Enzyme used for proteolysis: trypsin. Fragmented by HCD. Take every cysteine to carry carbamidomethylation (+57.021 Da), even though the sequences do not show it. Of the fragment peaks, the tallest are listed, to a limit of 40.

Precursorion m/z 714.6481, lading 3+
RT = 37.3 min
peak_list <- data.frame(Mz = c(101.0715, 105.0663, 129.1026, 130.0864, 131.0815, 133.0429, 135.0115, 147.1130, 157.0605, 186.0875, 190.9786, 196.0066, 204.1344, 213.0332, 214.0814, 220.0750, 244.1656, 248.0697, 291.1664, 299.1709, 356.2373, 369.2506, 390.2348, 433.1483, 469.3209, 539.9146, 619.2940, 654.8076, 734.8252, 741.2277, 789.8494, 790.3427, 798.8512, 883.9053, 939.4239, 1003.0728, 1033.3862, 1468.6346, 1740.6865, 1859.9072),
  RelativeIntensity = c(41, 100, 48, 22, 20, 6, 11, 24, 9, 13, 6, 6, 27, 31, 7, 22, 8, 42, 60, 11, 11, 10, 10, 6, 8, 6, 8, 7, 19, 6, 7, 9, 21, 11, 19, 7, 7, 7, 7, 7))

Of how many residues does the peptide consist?
The peptide is 19 residues long.

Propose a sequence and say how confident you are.
SCQGIQCASGQRCQMVSGK - 99%

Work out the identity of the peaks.
101.0715: imm(Q); 129.1026: y1-H2O; 130.0864: y1-NH3; 133.0429: imm(C(cam)); 147.1130: y1; 186.0875: internal-QG; 204.1344: y2; 220.0750: a2; 248.0697: b2; 291.1664: y3; 299.1709: internal-QGI; 390.2348: y4; 433.1483: b4; 619.2940: y11 2+; 654.8076: y12 2+; 734.8252: y13 2+; 789.8494: y14-H2O 2+; 790.3427: y14-NH3 2+; 798.8512: y14 2+; 883.9053: y16 2+; 939.4239: y17-NH3 2+; 1468.6346: y13

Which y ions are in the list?
y1, y2, y3, y4, y11, y12, y13, y14 and y16.